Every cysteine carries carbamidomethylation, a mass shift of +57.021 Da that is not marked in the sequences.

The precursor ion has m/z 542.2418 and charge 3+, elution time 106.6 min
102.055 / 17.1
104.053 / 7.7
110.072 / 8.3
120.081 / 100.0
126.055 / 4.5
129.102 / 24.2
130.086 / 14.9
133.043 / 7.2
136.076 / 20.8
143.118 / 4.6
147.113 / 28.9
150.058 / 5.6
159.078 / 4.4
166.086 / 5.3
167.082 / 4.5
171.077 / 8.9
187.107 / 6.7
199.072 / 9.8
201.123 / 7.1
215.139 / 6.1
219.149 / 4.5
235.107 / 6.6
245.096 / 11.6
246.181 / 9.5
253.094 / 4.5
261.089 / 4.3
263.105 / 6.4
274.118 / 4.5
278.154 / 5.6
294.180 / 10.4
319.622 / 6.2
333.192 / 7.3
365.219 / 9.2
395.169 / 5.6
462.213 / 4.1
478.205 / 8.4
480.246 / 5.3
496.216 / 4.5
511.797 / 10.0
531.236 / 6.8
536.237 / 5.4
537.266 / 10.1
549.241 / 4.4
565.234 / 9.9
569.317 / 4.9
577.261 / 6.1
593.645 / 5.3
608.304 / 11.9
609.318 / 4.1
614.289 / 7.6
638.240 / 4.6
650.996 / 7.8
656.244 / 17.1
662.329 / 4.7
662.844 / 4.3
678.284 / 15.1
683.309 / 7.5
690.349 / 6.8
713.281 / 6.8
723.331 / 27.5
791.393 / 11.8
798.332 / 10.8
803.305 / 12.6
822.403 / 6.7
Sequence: HDAATCFVDAGN(deam)AFK (very strong, 99%)
Formula: C70H101N19O24S | Precursor error: +3.0 ppm | Backbone bonds with an ion: 12 of 14 | Protein: Alpha-soluble NSF attachment protein (NAPA, P54920) | Taxon: Homo sapiens | Neutral mass: 1623.704 Da | Order taken from the database: H1-D2
Marked peaks:
110.072  immonium H
120.081  immonium F
129.102  y1-H2O+
130.086  y1-NH3+
133.043  immonium C(cam)
147.113  y1+
253.094  b2+
294.180  y2+
319.622  b6-H2O++
365.219  y3+
395.169  b4+
478.205  b5-H2O+
480.246  y4+
496.216  b5+
536.237  p-H2O+++
537.266  y5+
608.304  y6+
638.240  b6-H2O+
656.244  b6+
723.331  y7+
803.305  b7+
822.403  y8+

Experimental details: The biological material was derived from Homo sapiens. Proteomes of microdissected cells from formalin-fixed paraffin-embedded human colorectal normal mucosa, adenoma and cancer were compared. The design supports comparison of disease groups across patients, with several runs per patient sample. Experimental condition: material: colorectal tissue, microdissected cells (FFPE); clinical group: adenoma. Enzyme used for proteolysis: trypsin. MS2 fragmentation method: HCD.